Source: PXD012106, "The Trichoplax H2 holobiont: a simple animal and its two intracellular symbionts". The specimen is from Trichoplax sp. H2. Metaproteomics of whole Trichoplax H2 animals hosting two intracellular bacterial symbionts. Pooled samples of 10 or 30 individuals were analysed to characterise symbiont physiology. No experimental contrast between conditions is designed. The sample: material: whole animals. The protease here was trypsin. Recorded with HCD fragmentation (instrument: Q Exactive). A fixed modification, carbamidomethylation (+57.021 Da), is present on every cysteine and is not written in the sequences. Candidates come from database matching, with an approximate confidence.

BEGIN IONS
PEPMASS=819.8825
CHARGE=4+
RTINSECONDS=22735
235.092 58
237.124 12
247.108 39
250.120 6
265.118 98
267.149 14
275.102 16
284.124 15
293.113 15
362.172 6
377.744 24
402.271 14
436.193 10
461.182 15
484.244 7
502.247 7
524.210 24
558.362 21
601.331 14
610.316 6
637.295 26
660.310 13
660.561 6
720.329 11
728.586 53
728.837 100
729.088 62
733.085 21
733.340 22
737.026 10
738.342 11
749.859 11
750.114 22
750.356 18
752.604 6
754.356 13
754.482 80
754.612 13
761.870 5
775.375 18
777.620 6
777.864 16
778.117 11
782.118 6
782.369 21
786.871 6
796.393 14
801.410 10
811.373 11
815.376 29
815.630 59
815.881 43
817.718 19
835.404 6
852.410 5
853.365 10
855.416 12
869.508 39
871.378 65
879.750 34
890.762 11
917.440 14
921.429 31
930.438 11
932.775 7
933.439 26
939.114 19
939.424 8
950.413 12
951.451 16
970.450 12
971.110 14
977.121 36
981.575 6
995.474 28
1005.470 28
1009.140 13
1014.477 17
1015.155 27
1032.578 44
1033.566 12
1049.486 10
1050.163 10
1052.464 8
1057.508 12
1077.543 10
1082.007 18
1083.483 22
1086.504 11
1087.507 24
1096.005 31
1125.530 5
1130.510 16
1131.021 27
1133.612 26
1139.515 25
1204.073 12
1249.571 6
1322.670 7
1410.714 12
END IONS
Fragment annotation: 235.092 [y2 +TD]; 871.378 [y8]; 436.193 [y8++]; 1086.504 [y10 +SK]; 1249.571 [y11 +Y]; 852.410 [y23+++]; 933.439 [y25+++ +EN]; 995.474 [y26+++ +W]; 293.113 [b2 +EY]; 930.438 [b15++]; 1014.477 [b17++ +PA]; 1096.005 [b18++ +Y]; 1139.515 [b19++ +S]; 977.121 [b25+++]; 853.365 [y8-H2O]; 275.102 [b2-H2O]; 461.182 [b3-H2O]; 921.429 [b15-H2O++]; 970.450 [b16-NH3++]; 1005.470 [b17-H2O++]; 1087.507 [b18-NH3++]; 1130.510 [b19-H2O++]; 1131.021 [b19-NH3++]; 265.118 [a2]; 815.376 [p-H2O++++]; 815.630 [p-NH3++++]; 524.210 [internal PSSHD]; 637.295 [internal PSSHDI]; 815.881 [p-NH3++++ 13C]
ID: EYWENLRPATGRPECPAYSKPSSHDITD
Estimated probability: 0.90
Formula: C142H210N40O48S; Mass error: +2.0 ppm; Explained intensity: 39%; From protein: Hcy-binding domain-containing protein (TRIADDRAFT_63717, B3RR63); Location: 341-368
Probably mixed in: ATESLGDFEVNYTYDPVGVAALK (3+, m/z 820.41): 402.271 [y4]; 502.247 [b5]; 558.362 [y6]; 754.482 [y8]; 869.508 [y9]; 950.413 [b9]; 1032.578 [y10]; 1133.612 [y11]